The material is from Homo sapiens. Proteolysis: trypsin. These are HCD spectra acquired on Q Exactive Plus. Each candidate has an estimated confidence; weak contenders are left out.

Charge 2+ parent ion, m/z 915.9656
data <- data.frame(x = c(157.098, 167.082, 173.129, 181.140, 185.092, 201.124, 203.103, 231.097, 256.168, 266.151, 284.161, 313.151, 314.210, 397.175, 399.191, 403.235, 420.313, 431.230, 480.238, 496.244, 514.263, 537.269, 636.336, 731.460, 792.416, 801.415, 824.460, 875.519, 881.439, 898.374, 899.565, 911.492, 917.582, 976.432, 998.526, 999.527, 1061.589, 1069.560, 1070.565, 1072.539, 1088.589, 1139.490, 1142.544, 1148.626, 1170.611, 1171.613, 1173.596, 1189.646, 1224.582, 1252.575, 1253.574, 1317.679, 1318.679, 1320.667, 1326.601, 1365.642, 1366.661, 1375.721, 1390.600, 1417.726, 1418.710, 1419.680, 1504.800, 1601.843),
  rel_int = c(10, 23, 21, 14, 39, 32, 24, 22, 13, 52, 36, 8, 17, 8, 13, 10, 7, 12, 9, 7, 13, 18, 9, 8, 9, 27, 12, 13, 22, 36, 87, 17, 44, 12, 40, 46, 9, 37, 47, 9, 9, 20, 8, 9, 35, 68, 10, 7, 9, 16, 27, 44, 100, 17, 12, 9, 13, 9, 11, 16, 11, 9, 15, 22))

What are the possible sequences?
TEPSVFTASSSNSELIR[Label:13C(6)]
Reliability: secure
Other possibilities: nothing close

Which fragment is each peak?
y1 (181.140), a2 (203.103), b2 (231.097), b4-H2O (397.175), b5-H2O (496.244), y7 (824.460), y8 (911.492), y9 (998.526), y9 iso1 (999.527), y10 (1069.560), y10 iso1 (1070.565), y11 (1170.611), y12 (1317.679)

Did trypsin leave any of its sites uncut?
None.